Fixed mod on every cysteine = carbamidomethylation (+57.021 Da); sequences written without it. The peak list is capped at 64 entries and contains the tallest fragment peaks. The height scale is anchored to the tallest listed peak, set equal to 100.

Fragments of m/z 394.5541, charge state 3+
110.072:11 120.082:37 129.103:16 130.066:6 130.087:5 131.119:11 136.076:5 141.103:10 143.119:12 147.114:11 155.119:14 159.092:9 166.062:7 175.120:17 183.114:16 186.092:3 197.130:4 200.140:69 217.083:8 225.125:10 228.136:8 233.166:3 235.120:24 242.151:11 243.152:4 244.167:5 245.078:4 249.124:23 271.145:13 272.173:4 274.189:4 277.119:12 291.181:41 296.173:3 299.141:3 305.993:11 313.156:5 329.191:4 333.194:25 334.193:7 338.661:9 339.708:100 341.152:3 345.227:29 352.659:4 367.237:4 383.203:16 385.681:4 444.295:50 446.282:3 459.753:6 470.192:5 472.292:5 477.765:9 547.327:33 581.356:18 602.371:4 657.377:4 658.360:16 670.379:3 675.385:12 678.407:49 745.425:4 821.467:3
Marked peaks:
- 110.072: imm. H
- 120.082: imm. F
- 175.120: y1
- 200.140: a2
- 228.136: b2
- 235.120: internal PH
- 249.124: internal FE-28
- 274.189: y2
- 277.119: internal FE
- 291.181: y5^2+
- 339.708: y6^2+
- 345.227: y3
- 444.295: y4
- 477.765: y8^2+
- 581.356: y5
- 678.407: y6
ID: NIFEPHVAVR, probability 99%
Error: +4.4 ppm | From protein: Small ribosomal subunit protein uS2m (MRPS2, Q9Y399) | Taxon: Homo sapiens | Order taken from the database: N1-I2, F3-E4

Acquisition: The sample was obtained from Homo sapiens. Precursor fragmentation: HCD.